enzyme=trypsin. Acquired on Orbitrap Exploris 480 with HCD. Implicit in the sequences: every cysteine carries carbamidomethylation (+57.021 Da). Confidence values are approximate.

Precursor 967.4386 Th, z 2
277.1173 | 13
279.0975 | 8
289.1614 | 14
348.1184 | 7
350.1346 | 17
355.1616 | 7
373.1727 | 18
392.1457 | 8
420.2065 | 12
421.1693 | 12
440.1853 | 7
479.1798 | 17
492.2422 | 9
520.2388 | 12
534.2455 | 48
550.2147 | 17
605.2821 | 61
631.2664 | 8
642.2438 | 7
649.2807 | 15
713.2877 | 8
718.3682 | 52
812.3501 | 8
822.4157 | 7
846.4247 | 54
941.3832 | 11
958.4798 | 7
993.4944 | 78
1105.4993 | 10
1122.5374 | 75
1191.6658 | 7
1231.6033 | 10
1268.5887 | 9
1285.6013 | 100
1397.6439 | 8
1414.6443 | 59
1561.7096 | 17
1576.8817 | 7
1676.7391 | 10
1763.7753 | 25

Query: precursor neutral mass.
First m/z − 1.00728, then × 2: 1932.863 Da.

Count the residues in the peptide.
It contains 16 residues.

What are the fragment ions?
289.1614	y2 +NR
420.2065	y3 +M
534.2455	y4 +N
605.2821	y5 +A
718.3682	y6 +L
846.4247	y7 +Q
993.4944	y8 +F
1122.5374	y9 +E
1285.6013	y10 +Y
1414.6443	y11 +E
1561.7096	y12 +F
1676.7391	y13 +D
1763.7753	y14 +S
373.1727	b4
520.2388	b5 +F
649.2807	b6 +E
812.3501	b7 +Y
941.3832	b8 +E
355.1616	b4-H2O
631.2664	b6-H2O
492.2422	a5
277.1173	int. FE
350.1346	int. SDF
392.1457	int. DFE
440.1853	int. FEY
479.1798	int. SDFE

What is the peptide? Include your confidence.
AVSDFEYEFQLANMNR (confident, 99%)

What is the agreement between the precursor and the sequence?
Taking 967.4411 as the calculated m/z, the error equals -2.6 ppm.

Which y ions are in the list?
y2, y3, y4, y5, y6, y7, y8, y9, y10, y11, y12, y13 and y14.